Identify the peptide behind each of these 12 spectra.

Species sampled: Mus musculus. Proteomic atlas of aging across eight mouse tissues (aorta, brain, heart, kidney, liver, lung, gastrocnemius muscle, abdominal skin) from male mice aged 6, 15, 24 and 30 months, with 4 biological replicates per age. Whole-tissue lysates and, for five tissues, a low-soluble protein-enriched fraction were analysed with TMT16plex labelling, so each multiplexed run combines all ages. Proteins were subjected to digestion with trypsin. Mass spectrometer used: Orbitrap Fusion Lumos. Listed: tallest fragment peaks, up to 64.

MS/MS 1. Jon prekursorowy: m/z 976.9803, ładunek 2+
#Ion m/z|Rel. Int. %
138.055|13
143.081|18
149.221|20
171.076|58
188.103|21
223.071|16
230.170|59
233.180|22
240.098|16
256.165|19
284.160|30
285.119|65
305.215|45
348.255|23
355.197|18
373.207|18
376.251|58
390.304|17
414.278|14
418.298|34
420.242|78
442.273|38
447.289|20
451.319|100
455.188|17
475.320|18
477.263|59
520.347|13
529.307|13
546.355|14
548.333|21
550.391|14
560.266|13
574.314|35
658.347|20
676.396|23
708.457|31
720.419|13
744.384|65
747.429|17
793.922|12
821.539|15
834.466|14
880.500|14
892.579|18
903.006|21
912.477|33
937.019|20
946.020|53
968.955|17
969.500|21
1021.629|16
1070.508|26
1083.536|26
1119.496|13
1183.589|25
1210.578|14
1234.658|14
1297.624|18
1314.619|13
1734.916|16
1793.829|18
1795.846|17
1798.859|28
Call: [+304.2071]-AATQASSTESC[+45.9877]DK[+304.2071]
Chance of being right: 0.90
Other contenders: n/a
Assignments:
m/z 305.215: cleaved tag
m/z 348.255: a(1)
m/z 376.251: b(1)
m/z 447.289: b(2)
m/z 451.319: y(1)
m/z 520.347: a(3)
m/z 548.333: b(3)
m/z 676.396: b(4)
m/z 747.429: b(5)
m/z 834.466: b(6)
m/z 1119.496: y(7)

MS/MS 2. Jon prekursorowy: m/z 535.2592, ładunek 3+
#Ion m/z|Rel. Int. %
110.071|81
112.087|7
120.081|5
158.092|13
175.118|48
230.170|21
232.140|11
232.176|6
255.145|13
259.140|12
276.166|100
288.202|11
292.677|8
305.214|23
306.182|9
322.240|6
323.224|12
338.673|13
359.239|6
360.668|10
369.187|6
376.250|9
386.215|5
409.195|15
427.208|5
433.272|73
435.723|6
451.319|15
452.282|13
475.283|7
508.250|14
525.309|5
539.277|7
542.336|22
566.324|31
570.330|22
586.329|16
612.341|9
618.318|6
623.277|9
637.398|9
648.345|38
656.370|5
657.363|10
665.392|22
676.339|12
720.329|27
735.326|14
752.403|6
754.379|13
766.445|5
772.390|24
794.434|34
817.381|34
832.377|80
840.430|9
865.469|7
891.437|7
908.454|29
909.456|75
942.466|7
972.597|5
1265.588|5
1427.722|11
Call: [+304.2071]-QHSDPC[+45.9877]SLNPR
Chance of being right: 0.90
Other contenders: n/a
Assignments:
m/z 110.071: imm. H
m/z 112.087: imm. R-NH3
m/z 158.092: y(1)-NH3
m/z 175.118: y(1)
m/z 255.145: y(2)-NH3
m/z 305.214: cleaved tag
m/z 369.187: y(3)-NH3
m/z 386.215: y(3)
m/z 433.272: b(1)
m/z 542.336: a(2)
m/z 570.330: b(2)
m/z 586.329: y(5)
m/z 657.363: b(3)
m/z 735.326: y(6)
m/z 754.379: b(4)-H2O
m/z 772.390: b(4)
m/z 832.377: y(7)

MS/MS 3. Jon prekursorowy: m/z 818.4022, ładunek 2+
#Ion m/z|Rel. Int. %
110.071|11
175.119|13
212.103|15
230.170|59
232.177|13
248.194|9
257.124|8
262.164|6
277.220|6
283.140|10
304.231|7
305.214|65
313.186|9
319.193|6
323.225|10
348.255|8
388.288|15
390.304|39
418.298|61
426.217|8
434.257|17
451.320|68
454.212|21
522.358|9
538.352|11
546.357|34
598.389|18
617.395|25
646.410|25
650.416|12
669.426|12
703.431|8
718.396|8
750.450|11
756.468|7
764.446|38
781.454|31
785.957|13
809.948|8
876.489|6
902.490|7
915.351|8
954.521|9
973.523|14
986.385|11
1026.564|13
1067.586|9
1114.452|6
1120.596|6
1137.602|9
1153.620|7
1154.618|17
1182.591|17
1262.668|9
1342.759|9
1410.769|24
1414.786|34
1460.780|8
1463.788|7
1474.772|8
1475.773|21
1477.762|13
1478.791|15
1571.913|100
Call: [+304.2071]-C[+45.9877]PSC[+45.9877]QAQAK[+304.2071]
Chance of being right: 0.90
Other contenders: n/a
Assignments:
m/z 305.214: cleaved tag
m/z 426.217: a(1)
m/z 451.320: y(1)
m/z 454.212: b(1)
m/z 522.358: y(2)
m/z 650.416: y(3)
m/z 915.351: b(5)
m/z 986.385: b(6)
m/z 1114.452: b(7)
m/z 1182.591: y(8)

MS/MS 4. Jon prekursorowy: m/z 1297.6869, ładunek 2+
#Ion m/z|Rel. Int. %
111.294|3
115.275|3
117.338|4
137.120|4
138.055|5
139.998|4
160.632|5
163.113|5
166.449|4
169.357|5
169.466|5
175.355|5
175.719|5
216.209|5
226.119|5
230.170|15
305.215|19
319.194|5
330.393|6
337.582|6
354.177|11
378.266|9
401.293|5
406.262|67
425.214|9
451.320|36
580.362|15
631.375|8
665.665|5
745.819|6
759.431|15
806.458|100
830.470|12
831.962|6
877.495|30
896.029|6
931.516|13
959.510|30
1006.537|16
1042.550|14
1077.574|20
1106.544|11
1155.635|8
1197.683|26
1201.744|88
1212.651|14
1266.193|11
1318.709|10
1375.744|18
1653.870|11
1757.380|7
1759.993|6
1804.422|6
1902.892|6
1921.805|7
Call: [TMTpro]-TPQQAEM[Oxidation]LGLQAEAPEEK[TMTpro]
Chance of being right: 0.99
Other contenders: n/a
Share of listed intensity explained: 64%
Order taken from the database: P2-Q3, L10-Q11, P15-E16
Assignments:
m/z 226.119: int PQ
m/z 305.215: cleaved tag
m/z 354.177: int PQQ
m/z 378.266: a(1)
m/z 406.262: b(1)
m/z 425.214: int PQQA
m/z 451.320: y(1)
m/z 580.362: y(2)
m/z 631.375: b(3)
m/z 759.431: b(4)
m/z 806.458: y(4)
m/z 830.470: b(5)
m/z 877.495: y(5)
m/z 931.516: a(6)
m/z 959.510: b(6)
m/z 1006.537: y(6)
m/z 1042.550: b(7)-CH4SO
m/z 1077.574: y(7)
m/z 1106.544: b(7)
m/z 1155.635: b(8)-CH4SO
m/z 1212.651: b(9)-CH4SO
m/z 1318.709: y(9)
m/z 1375.744: y(10)
m/z 1653.870: b(13)-CH4SO

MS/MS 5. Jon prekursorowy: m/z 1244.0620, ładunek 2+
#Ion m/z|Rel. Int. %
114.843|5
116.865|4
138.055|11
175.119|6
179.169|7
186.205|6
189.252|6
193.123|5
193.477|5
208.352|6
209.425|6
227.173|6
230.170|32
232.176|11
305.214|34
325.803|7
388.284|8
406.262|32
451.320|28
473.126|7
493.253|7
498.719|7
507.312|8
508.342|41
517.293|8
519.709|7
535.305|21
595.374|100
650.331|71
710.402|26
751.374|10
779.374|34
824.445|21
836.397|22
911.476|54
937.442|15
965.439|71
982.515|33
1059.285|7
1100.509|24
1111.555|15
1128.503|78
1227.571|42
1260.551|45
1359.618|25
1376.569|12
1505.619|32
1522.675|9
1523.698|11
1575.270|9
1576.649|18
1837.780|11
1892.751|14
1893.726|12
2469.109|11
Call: [+304.2071]-TEDEGEYVC[+45.9877]EASNDSGK[+304.2071]
Chance of being right: 0.90
Other contenders: n/a
Assignments:
m/z 305.214: cleaved tag
m/z 406.262: b(1)
m/z 451.320: y(1)
m/z 507.312: a(2)
m/z 508.342: y(2)
m/z 517.293: b(2)-H2O
m/z 535.305: b(2)
m/z 595.374: y(3)
m/z 650.331: b(3)
m/z 710.402: y(4)
m/z 779.374: b(4)
m/z 824.445: y(5)
m/z 836.397: b(5)
m/z 911.476: y(6)
m/z 937.442: a(6)
m/z 965.439: b(6)
m/z 982.515: y(7)
m/z 1100.509: a(7)
m/z 1111.555: y(8)
m/z 1128.503: b(7)
m/z 1227.571: b(8)
m/z 1260.551: y(9)
m/z 1359.618: y(10)
m/z 1376.569: b(9)
m/z 1505.619: b(10)
m/z 1522.675: y(11)
m/z 1576.649: b(11)
m/z 1837.780: y(14)
m/z 1892.751: b(14)

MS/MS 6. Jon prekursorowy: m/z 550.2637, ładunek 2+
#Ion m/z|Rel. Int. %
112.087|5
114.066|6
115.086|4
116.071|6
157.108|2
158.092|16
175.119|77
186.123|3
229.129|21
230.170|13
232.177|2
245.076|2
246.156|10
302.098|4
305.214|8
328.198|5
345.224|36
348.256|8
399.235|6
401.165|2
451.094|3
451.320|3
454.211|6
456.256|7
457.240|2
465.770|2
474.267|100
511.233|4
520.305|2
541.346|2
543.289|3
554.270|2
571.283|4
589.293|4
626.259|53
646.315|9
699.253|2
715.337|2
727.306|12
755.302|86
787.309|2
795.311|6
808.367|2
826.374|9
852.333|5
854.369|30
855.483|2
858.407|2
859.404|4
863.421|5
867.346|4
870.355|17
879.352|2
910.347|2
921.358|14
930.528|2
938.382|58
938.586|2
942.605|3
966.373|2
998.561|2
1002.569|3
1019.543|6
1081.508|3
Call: [+304.2071]-C[+45.9877]GDEVAR
Chance of being right: 0.90
Other contenders: n/a
Assignments:
m/z 112.087: imm. R-NH3
m/z 157.108: y(1)-H2O
m/z 158.092: y(1)-NH3
m/z 175.119: y(1)
m/z 229.129: y(2)-NH3
m/z 245.076: int DE
m/z 246.156: y(2)
m/z 302.098: int GDE
m/z 305.214: cleaved tag
m/z 328.198: y(3)-NH3
m/z 345.224: y(3)
m/z 401.165: int GDEV
m/z 454.211: b(1)
m/z 456.256: y(4)-H2O
m/z 457.240: y(4)-NH3
m/z 474.267: y(4)
m/z 511.233: b(2)
m/z 571.283: y(5)-H2O
m/z 589.293: y(5)
m/z 626.259: b(3)
m/z 646.315: y(6)
m/z 727.306: a(4)
m/z 755.302: b(4)
m/z 826.374: a(5)
m/z 854.369: b(5)

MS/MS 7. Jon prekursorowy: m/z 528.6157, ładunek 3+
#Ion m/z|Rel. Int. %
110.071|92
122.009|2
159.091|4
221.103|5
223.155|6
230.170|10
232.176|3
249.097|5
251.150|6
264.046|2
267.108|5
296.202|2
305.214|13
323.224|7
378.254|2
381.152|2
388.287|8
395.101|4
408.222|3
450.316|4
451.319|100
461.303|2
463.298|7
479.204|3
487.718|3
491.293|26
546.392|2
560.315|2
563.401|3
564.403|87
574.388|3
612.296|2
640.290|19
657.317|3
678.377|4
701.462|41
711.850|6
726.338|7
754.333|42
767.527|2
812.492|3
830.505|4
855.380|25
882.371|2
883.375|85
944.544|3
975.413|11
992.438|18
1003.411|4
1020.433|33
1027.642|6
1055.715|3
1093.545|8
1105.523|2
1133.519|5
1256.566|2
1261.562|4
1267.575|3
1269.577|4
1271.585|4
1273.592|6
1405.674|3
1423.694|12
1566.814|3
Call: [+304.2071]-WC[+45.9877]NEHLK[+304.2071]
Chance of being right: 0.90
Other contenders: n/a
Assignments:
m/z 110.071: imm. H
m/z 159.091: imm. W
m/z 223.155: int HL-CO
m/z 249.097: int EH-H2O
m/z 251.150: int HL
m/z 264.046: int C[+45.9877]N
m/z 267.108: int EH
m/z 305.214: cleaved tag
m/z 381.152: int NEH
m/z 451.319: y(1)
m/z 463.298: a(1)
m/z 491.293: b(1)
m/z 546.392: y(2)-H2O
m/z 564.403: y(2)
m/z 612.296: a(2)
m/z 640.290: b(2)
m/z 701.462: y(3)
m/z 726.338: a(3)
m/z 754.333: b(3)
m/z 812.492: y(4)-H2O
m/z 830.505: y(4)
m/z 855.380: a(4)
m/z 883.375: b(4)
m/z 944.544: y(5)
m/z 992.438: a(5)
m/z 1003.411: b(5)-NH3
m/z 1020.433: b(5)
m/z 1093.545: y(6)
m/z 1105.523: a(6)
m/z 1133.519: b(6)

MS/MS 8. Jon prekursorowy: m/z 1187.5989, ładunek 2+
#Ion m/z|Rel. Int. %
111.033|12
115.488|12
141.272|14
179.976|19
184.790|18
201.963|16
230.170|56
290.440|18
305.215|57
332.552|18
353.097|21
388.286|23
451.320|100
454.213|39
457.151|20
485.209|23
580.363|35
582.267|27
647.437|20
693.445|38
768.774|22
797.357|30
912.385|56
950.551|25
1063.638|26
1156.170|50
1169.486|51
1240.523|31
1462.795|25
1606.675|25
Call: [+304.2071]-C[+45.9877]QSQDGAEAALQEIEK[+304.2071]
Chance of being right: 0.90
Other contenders: n/a
Assignments:
m/z 305.215: cleaved tag
m/z 451.320: y(1)
m/z 454.213: b(1)
m/z 580.363: y(2)
m/z 582.267: b(2)
m/z 693.445: y(3)
m/z 797.357: b(4)
m/z 912.385: b(5)
m/z 950.551: y(5)
m/z 1063.638: y(6)
m/z 1169.486: b(8)
m/z 1240.523: b(9)
m/z 1462.795: y(11)

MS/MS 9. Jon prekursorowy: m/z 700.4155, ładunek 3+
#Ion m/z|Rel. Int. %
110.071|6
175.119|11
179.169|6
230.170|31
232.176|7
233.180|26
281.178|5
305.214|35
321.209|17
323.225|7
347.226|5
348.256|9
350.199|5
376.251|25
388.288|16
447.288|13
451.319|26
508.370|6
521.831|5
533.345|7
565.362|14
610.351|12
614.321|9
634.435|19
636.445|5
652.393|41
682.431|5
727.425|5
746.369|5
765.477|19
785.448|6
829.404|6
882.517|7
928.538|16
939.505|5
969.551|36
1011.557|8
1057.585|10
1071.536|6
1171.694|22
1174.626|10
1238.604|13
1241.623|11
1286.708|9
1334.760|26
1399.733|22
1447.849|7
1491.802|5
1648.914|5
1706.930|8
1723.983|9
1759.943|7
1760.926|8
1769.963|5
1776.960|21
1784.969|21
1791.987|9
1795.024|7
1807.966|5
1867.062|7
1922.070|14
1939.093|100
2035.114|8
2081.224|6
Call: [TMTpro]-AAYK[TMTpro]EYISNK[TMTpro]
Chance of being right: 0.99
Other contenders: n/a
Share of listed intensity explained: 34%
Order taken from the database: none
Assignments:
m/z 305.214: cleaved tag
m/z 348.256: a(1)
m/z 376.251: b(1)
m/z 447.288: b(2)
m/z 451.319: y(1)
m/z 521.831: b(4)++
m/z 565.362: y(2)
m/z 610.351: b(3)
m/z 652.393: y(3)
m/z 765.477: y(4)
m/z 928.538: y(5)
m/z 1057.585: y(6)
m/z 1171.694: b(5)
m/z 1334.760: b(6)
m/z 1447.849: b(7)
m/z 1648.914: b(9)
m/z 1723.983: y(9)

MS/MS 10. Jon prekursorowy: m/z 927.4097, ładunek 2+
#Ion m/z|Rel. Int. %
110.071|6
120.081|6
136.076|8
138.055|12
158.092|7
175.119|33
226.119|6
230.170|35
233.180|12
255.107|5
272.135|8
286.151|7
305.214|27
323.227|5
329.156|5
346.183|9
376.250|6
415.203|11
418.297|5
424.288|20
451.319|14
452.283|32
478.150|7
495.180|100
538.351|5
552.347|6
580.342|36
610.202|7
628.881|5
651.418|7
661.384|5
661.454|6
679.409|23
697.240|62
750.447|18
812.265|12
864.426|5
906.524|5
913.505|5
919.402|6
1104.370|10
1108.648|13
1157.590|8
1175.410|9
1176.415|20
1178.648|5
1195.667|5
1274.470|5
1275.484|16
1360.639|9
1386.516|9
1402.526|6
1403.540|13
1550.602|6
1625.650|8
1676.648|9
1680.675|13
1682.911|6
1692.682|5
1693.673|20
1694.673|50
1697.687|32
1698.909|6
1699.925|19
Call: [+304.2071]-FQVAYEDSDC[+45.9877]GNR
Chance of being right: 0.90
Other contenders: n/a
Assignments:
m/z 120.081: imm. F
m/z 136.076: imm. Y
m/z 158.092: y(1)-NH3
m/z 175.119: y(1)
m/z 272.135: y(2)-NH3
m/z 305.214: cleaved tag
m/z 329.156: y(3)-NH3
m/z 346.183: y(3)
m/z 424.288: a(1)
m/z 452.283: b(1)
m/z 478.150: y(4)-NH3
m/z 495.180: y(4)
m/z 552.347: a(2)
m/z 580.342: b(2)
m/z 610.202: y(5)
m/z 651.418: a(3)
m/z 679.409: b(3)
m/z 697.240: y(6)
m/z 750.447: b(4)
m/z 812.265: y(7)
m/z 913.505: b(5)
m/z 1104.370: y(9)
m/z 1175.410: y(10)
m/z 1274.470: y(11)
m/z 1402.526: y(12)

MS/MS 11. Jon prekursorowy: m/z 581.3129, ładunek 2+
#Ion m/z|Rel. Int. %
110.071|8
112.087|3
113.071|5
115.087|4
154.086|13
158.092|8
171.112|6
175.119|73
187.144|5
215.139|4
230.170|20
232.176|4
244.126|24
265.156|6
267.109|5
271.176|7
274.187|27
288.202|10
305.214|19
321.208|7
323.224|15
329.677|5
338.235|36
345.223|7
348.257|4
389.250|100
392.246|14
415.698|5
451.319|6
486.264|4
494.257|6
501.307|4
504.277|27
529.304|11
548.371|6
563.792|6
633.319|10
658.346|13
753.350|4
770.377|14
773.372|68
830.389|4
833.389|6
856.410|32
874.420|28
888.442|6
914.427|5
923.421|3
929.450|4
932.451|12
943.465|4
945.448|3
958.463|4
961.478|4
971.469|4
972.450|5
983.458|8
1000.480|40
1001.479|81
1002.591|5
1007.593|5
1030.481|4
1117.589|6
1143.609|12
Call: [TMTpro]-SHEDTLR
Chance of being right: 0.99
Other contenders: n/a
Share of listed intensity explained: 55%
Order taken from the database: none
Assignments:
m/z 110.071: imm. H
m/z 112.087: imm. R-NH3
m/z 158.092: y(1)-NH3
m/z 175.119: y(1)
m/z 187.144: int TL-CO
m/z 215.139: int TL
m/z 244.126: y(4)-NH3++
m/z 267.109: int HE
m/z 271.176: y(2)-NH3
m/z 288.202: y(2)
m/z 305.214: cleaved tag
m/z 389.250: y(3)
m/z 392.246: b(1)
m/z 486.264: y(4)-H2O
m/z 494.257: b(6)++
m/z 501.307: a(2)
m/z 504.277: y(4)
m/z 529.304: b(2)
m/z 633.319: y(5)
m/z 658.346: b(3)
m/z 753.350: y(6)-NH3
m/z 770.377: y(6)
m/z 773.372: b(4)
m/z 856.410: b(5)-H2O
m/z 874.420: b(5)

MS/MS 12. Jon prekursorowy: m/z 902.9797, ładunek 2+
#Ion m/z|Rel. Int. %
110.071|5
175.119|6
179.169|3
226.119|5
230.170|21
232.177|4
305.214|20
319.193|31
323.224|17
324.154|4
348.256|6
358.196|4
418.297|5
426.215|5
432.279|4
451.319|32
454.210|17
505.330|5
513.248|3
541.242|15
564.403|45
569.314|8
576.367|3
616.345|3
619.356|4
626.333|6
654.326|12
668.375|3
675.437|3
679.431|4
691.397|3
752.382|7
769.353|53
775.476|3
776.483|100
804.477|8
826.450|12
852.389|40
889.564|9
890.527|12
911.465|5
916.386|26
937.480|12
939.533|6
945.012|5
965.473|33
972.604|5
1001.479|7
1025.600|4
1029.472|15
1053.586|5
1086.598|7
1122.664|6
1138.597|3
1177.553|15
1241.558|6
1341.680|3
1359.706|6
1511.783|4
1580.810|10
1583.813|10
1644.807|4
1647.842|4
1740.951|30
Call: [+304.2071]-C[+45.9877]SLDM[+15.9949]IPDLK[+304.2071]
Chance of being right: 0.90
Other contenders: n/a
Assignments:
m/z 305.214: cleaved tag
m/z 426.215: a(1)
m/z 451.319: y(1)
m/z 454.210: b(1)
m/z 513.248: a(2)
m/z 541.242: b(2)
m/z 564.403: y(2)
m/z 626.333: a(3)
m/z 654.326: b(3)
m/z 679.431: y(3)
m/z 769.353: b(4)
m/z 776.483: y(4)
m/z 852.389: b(5)-CH4SO
m/z 889.564: y(5)
m/z 916.386: b(5)
m/z 965.473: b(6)-CH4SO
m/z 972.604: y(6)-CH4SO
m/z 1001.479: a(6)
m/z 1029.472: b(6)
m/z 1177.553: b(8)-CH4SO
m/z 1241.558: b(8)